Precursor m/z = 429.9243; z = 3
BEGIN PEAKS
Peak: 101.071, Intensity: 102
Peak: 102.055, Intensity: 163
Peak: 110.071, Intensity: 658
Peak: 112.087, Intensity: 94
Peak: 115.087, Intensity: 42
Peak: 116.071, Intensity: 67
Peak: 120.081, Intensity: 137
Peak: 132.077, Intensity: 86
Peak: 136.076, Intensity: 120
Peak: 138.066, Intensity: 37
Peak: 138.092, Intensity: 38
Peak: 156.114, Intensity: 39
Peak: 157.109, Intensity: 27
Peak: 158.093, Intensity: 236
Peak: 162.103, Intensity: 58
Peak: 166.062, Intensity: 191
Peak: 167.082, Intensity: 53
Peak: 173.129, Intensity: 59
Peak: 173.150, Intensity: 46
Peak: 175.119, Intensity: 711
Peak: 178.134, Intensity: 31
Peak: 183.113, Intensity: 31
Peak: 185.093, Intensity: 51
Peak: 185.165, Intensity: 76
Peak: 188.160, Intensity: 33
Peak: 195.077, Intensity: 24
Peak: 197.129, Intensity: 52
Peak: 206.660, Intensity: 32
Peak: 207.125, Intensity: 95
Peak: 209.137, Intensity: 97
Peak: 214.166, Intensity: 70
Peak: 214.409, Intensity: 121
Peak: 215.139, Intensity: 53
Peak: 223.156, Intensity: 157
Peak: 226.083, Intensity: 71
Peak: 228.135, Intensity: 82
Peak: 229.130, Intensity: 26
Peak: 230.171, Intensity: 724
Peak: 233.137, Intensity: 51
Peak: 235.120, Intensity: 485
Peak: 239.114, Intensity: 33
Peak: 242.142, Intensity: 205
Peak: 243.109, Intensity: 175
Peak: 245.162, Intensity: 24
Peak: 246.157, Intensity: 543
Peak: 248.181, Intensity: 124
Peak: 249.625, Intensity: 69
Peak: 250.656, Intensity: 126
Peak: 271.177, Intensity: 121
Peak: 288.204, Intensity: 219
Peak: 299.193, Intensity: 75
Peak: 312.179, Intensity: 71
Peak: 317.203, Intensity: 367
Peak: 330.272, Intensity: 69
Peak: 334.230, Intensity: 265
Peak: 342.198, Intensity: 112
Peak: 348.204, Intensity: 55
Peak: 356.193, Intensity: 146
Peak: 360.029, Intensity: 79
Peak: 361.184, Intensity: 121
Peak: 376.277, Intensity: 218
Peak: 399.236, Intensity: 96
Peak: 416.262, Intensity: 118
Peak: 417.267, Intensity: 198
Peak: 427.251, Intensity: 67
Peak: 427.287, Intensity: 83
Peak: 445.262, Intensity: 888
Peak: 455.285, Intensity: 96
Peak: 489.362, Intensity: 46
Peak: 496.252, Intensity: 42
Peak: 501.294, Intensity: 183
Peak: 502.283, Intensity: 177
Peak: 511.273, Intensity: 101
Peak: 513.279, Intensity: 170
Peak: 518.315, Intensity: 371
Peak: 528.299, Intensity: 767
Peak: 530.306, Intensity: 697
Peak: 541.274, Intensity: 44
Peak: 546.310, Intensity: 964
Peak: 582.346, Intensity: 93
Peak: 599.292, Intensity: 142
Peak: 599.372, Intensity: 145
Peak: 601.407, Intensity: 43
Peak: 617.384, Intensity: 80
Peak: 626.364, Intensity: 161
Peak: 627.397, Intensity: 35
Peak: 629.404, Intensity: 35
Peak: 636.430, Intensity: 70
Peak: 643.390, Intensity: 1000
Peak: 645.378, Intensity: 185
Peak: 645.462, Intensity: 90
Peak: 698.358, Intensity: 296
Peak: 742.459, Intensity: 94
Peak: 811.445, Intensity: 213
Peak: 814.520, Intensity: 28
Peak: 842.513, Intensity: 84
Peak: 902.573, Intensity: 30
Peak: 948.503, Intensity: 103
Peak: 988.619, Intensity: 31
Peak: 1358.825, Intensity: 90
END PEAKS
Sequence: [+229.1629]-SQTVLNQLR, secure, 99%
Modifications: a TMT 6/10/11-plex tag on the N-terminus
Molecular formula: C52[13C]4H99N16[15N]O17
Share of listed intensity explained: 53%
Observed mass: 1286.751 Da
Annotated peaks: immonium Q (101.07); immonium R-NH3 (112.09); y1-H2O (157.11); y1-NH3 (158.09); y1 (175.12); internal-LN (228.14); whole tag (230.17); internal-NQ (243.11); y2-NH3 (271.18); y2 (288.20); b1 (317.20); internal-LNQ (356.19); y3-NH3 (399.24); y3 (416.26); a2 (417.27); b2-H2O (427.25); b2 (445.26); y4-NH3 (513.28); a3 (518.32); b3-H2O (528.30); y4 (530.31); b3 (546.31); a4 (617.38); y5-NH3 (626.36); y5 (643.39); b4 (645.38); y6 (742.46)

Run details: Organism of origin: Homo sapiens. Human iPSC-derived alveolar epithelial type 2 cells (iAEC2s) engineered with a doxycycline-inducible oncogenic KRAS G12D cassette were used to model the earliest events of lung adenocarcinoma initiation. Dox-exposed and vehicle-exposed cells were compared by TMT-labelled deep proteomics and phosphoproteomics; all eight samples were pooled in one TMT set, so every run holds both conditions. Recorded for this sample: strain: iPSC line with NKX2-1 GFP and SFTPC tdTomato reporters; material: iPSC-derived alveolar epithelial type 2 cells; genotype: doxycycline-inducible KRAS G12D in AAVS1; extract: whole proteome; tmt mix: doxycycline vs vehicle. Enzymatic digestion was performed using trypsin. Run on Q Exactive HF-X. Charge deconvolution was applied to those fragments whose charge was readable.